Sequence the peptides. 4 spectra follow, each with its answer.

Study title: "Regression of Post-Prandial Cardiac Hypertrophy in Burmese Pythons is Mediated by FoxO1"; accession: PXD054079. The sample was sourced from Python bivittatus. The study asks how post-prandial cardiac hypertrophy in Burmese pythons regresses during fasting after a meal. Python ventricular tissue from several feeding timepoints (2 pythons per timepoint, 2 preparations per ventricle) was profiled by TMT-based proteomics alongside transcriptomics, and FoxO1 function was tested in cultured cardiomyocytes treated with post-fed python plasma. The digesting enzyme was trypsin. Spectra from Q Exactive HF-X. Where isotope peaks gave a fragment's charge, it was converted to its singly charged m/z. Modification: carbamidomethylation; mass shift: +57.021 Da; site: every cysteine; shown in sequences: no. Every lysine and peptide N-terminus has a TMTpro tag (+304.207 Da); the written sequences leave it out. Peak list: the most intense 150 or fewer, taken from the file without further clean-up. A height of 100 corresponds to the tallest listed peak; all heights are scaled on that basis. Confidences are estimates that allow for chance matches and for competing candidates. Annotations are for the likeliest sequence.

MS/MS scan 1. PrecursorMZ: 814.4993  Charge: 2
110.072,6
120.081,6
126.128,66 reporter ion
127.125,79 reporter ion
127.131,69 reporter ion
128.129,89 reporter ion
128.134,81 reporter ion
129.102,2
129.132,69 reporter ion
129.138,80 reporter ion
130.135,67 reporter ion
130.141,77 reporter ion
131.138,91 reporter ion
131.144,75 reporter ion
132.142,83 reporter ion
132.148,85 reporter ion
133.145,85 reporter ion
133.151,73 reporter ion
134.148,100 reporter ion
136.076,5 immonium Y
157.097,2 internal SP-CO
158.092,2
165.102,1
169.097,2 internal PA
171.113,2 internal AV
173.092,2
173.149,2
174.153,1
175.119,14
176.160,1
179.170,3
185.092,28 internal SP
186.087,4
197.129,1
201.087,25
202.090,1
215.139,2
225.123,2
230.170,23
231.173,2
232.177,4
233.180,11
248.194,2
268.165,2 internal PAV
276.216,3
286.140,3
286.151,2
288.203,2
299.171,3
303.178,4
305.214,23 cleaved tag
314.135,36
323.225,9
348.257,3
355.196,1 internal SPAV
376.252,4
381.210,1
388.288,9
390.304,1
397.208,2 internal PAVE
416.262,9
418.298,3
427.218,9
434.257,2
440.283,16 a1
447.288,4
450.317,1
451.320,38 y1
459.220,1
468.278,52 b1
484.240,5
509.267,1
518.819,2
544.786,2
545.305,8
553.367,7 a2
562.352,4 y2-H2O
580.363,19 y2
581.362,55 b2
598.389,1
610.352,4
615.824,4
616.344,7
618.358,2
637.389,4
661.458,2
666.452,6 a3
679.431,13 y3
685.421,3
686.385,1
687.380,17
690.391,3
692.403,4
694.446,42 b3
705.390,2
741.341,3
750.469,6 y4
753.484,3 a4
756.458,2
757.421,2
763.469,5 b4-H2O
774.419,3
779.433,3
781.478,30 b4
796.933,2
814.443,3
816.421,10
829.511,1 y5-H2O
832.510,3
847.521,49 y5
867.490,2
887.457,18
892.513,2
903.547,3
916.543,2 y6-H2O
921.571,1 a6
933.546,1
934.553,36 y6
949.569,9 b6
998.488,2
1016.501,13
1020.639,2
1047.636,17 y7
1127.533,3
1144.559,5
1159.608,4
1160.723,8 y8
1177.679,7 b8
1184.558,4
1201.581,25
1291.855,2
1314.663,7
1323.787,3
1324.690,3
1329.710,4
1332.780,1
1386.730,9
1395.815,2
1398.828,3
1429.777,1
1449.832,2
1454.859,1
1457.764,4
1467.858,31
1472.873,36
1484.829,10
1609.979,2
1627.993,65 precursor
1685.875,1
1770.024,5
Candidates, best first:
1) YLISPAVEK, almost certain
Share of listed intensity explained: 77% | Species: Python bivittatus | Observed mass: 1626.984 Da | Order not shown by the fragments: none

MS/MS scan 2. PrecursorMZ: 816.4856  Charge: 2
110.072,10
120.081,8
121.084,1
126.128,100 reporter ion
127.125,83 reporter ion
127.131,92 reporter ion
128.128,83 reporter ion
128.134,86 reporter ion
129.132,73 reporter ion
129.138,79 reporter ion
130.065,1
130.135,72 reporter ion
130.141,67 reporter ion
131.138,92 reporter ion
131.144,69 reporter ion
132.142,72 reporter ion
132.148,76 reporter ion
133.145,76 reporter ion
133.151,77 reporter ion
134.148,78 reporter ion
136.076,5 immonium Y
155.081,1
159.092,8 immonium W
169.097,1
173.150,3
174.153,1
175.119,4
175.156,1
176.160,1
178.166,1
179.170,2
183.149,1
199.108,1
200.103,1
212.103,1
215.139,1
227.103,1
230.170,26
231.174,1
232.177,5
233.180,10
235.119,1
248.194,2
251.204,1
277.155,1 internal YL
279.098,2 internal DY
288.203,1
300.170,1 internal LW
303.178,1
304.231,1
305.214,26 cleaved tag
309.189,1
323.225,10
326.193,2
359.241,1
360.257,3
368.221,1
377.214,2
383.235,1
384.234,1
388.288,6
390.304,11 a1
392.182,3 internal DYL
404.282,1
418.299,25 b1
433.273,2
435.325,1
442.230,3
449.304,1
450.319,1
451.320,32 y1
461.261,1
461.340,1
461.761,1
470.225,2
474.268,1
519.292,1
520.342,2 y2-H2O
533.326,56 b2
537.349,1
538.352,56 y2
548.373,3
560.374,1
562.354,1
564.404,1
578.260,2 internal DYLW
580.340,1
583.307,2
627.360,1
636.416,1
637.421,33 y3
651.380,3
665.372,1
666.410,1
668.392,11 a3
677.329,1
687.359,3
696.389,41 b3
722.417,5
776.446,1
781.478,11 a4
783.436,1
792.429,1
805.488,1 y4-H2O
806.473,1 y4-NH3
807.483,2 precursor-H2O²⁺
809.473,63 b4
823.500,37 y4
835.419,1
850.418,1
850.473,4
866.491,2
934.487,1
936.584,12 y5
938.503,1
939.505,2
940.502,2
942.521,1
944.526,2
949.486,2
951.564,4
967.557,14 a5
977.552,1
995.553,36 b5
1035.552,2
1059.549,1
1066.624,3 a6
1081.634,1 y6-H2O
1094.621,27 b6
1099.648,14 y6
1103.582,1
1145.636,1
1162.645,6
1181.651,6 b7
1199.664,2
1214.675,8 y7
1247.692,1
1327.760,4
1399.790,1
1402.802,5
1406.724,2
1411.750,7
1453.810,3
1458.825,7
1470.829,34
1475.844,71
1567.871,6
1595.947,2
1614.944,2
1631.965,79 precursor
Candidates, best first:
1) LDYLWVSK, almost certain
Share of listed intensity explained: 85% | Species: Python bivittatus | Observed mass: 1630.957 Da | Order not shown by the fragments: none

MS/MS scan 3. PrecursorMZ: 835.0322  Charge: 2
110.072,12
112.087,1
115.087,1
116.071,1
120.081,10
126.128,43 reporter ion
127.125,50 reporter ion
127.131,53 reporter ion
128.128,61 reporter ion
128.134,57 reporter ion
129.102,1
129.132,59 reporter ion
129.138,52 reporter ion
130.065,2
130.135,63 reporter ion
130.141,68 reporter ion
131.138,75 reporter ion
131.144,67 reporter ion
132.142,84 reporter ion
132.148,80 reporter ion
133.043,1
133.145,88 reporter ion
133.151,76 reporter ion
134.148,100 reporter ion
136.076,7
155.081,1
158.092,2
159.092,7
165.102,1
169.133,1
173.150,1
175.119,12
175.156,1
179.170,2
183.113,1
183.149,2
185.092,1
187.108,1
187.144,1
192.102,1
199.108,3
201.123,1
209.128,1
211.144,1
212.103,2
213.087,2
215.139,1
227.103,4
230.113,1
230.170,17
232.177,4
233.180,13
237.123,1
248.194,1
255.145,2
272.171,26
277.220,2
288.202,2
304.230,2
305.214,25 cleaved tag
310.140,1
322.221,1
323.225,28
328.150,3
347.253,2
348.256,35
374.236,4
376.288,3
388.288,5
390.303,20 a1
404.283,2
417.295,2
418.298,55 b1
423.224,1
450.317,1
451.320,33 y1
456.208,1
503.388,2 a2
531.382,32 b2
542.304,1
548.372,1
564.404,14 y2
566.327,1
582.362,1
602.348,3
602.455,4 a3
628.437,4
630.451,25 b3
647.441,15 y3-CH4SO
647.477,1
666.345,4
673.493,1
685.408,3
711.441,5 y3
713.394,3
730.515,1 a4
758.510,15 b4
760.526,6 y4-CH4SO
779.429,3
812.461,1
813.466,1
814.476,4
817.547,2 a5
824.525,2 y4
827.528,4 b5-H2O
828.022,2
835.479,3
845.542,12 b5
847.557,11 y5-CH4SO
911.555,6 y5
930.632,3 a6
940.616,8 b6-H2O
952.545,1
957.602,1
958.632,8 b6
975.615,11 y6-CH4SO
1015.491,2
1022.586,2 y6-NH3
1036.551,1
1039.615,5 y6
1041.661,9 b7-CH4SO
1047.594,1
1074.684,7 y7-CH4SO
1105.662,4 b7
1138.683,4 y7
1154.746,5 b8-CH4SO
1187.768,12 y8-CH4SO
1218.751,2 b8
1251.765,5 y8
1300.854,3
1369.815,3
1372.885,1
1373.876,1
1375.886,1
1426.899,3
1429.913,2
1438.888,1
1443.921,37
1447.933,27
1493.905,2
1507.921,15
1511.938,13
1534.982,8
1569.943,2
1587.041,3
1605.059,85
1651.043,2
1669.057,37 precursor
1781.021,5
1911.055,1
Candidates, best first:
1) ILVQSLM(ox)LK, almost certain
Share of listed intensity explained: 75% | Species: Python bivittatus | Observed mass: 1668.050 Da | Order not shown by the fragments: none

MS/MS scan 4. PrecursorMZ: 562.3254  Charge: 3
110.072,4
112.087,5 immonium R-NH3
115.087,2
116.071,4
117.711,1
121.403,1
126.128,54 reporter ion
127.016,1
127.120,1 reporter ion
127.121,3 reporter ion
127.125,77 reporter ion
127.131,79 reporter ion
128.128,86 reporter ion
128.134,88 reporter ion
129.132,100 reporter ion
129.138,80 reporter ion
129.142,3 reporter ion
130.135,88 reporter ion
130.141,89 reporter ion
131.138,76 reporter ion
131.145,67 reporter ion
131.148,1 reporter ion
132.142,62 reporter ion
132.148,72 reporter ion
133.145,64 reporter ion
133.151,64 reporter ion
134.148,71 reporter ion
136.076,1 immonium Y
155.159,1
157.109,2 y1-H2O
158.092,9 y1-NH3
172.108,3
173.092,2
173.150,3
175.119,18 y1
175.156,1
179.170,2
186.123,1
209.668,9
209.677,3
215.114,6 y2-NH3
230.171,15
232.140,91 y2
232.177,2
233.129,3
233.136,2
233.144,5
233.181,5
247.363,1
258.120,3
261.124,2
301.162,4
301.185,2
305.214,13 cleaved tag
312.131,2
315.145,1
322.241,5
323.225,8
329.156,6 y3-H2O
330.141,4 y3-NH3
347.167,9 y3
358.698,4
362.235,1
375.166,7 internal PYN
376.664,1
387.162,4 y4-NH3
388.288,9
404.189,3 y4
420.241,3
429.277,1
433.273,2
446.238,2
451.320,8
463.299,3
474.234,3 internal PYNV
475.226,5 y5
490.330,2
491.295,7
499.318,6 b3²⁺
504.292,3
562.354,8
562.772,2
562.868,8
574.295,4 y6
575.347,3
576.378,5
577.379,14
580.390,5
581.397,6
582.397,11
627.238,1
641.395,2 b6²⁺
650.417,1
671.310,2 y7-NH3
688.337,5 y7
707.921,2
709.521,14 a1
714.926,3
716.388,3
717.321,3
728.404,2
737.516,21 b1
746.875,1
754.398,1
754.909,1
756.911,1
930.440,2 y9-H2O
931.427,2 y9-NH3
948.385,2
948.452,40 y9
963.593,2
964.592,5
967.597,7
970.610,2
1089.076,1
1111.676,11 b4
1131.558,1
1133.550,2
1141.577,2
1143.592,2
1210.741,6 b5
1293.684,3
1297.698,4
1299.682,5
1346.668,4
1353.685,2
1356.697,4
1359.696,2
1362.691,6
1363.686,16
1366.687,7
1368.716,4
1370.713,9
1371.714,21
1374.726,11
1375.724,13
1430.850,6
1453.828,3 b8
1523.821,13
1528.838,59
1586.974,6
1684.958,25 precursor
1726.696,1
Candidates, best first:
1) KPYNVAGDGR, almost certain
Share of listed intensity explained: 78% | Species: Python bivittatus | Observed mass: 1683.954 Da | Order not shown by the fragments: P2-Y3